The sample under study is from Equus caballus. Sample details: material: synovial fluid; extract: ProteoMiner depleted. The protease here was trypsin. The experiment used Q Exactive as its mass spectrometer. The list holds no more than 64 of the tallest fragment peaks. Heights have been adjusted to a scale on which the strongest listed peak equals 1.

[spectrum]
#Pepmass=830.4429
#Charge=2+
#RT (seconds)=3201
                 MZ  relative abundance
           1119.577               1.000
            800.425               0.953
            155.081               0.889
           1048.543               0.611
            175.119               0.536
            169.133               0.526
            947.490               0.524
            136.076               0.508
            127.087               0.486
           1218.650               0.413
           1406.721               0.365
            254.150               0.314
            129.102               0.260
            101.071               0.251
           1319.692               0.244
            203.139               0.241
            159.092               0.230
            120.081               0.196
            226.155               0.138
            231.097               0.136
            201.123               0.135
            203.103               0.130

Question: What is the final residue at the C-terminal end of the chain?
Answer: R (arginine).

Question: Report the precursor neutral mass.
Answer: 1658.871 Da, found by subtracting 1.00728 from the m/z and multiplying the difference by 2.

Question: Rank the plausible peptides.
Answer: GPVSTVATFPEGATLGR
Posterior probability: 0.99

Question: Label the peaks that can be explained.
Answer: 1119.58 [y11] | 800.43 [y8] | 155.08 [b2] | 1048.54 [y10] | 175.12 [y1] | 947.49 [y9] | 127.09 [a2] | 1218.65 [y12] | 1406.72 [y14] | 254.15 [b3] | 1319.69 [y13] | 120.08 [immonium F] | 226.16 [a3] | 201.12 [int(TV)]

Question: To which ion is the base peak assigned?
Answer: The peak at m/z 1119.577 is y11: the last 11 residues (ATFPEGATLGR), charge 1+.

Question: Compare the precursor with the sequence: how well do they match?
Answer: Calculated m/z 830.4387 implies an error of +5.1 ppm.

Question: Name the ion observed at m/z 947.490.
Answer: It is y9 at m/z 947.490: the last 9 residues (FPEGATLGR), charge 1+.